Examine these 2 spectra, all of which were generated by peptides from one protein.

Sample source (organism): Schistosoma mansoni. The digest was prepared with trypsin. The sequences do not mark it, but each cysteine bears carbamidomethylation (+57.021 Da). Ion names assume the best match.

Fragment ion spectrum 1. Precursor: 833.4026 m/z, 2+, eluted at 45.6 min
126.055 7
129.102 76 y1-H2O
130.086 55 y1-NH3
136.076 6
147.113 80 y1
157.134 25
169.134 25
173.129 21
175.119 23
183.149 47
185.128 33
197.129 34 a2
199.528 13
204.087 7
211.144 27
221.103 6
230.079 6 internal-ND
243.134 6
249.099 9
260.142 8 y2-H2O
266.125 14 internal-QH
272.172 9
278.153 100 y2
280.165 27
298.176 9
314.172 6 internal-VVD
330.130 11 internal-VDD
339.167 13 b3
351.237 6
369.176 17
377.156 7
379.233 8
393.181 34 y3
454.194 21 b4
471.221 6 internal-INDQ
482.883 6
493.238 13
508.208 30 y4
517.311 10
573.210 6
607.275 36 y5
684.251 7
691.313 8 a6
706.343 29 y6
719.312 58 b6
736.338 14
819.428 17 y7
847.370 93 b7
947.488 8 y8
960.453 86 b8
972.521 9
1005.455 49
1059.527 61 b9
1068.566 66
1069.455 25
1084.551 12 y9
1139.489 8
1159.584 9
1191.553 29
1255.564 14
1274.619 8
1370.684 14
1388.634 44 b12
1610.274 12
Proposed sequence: [-17.0265]-QINDQHQIVVDDMK (confidence 0.99)

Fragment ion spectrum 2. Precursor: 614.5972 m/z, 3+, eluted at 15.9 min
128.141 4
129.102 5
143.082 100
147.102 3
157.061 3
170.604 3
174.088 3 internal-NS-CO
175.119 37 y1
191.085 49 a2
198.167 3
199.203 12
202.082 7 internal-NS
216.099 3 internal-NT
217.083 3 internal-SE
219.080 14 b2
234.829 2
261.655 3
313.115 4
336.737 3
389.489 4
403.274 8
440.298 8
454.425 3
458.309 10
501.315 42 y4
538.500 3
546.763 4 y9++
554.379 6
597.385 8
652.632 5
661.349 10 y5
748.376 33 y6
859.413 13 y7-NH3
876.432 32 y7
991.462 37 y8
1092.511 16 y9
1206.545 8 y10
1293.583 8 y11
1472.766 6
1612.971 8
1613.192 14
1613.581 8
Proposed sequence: SMNSESNTDQSCPTKR (confidence 0.99)

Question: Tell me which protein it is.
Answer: TMF_TATA_bd domain-containing protein (A0A3Q0KU06).

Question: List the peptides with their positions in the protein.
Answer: SMNSESNTDQSCPTKR (245-260), QINDQHQIVVDDMK (605-618).

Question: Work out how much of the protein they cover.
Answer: The coverage comes to 30 of 1039 residues, or 3%.